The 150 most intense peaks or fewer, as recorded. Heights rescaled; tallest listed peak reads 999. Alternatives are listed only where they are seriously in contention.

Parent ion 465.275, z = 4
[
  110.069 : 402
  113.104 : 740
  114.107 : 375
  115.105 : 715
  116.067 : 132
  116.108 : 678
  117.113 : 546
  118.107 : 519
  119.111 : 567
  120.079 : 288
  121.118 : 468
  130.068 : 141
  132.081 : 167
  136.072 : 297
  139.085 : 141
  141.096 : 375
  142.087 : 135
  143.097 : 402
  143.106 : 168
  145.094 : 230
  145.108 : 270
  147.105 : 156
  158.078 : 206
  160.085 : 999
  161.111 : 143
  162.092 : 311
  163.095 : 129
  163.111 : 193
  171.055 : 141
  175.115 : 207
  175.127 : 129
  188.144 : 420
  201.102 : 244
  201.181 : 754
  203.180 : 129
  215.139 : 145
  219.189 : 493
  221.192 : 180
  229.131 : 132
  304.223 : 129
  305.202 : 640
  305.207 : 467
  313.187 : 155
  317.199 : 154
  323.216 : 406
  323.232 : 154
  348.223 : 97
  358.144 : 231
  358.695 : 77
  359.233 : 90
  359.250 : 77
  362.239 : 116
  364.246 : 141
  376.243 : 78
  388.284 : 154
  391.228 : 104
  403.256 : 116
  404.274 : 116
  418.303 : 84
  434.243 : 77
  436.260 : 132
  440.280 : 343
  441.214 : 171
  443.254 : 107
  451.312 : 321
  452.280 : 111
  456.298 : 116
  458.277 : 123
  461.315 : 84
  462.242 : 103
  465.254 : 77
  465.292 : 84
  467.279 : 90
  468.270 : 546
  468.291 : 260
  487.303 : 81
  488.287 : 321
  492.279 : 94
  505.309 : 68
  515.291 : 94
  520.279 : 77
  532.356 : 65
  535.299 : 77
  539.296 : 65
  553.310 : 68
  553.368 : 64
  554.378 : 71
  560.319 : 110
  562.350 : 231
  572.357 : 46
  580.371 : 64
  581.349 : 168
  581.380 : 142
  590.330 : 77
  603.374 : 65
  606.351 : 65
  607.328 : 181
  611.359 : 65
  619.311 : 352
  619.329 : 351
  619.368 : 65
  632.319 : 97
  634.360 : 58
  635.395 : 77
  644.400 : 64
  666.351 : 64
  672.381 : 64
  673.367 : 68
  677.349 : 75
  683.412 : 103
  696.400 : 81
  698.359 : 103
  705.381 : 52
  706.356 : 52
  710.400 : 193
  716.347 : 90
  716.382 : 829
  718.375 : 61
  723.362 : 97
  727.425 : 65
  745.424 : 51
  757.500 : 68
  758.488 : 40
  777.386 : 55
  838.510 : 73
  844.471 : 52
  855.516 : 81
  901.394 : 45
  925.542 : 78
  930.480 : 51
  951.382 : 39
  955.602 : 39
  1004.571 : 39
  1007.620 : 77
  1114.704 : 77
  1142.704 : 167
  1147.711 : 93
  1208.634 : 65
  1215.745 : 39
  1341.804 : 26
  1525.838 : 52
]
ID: (+304.21)-YLEK(+304.21)PMEIAR (confidence 99%)
Mods: an iTRAQ 8-plex tag on the N-terminus and an iTRAQ 8-plex tag on K4 | Chemical formula: C70[13C]14H140N20[15N]2O22S | Share of listed intensity explained: 31% | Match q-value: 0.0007 | Protein: Signal transducer and activator of transcription 3 (Stat3, P42227) | Order taken from the database: I8-R10
Peak labels:
ion	m/z
reporter	113.10
reporter	114.11
reporter	115.11
reporter	116.11
reporter	117.11
reporter	118.11
reporter	119.11
reporter	121.12
y2-NH3+	229.13
y6++	358.70
y3+	359.23
a1+	440.28
b1+	468.27
y4+	488.29
a2+	553.37
b2+	581.35
y5+	619.33
y6-H2O+	698.36
b3+	710.40
y6+	716.38
a4+	1114.70
b4+	1142.70

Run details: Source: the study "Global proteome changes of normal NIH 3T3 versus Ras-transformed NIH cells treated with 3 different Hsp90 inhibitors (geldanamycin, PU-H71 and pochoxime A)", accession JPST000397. The sample comes from Mus musculus. enzyme=trypsin. Measured on TripleTOF 5600.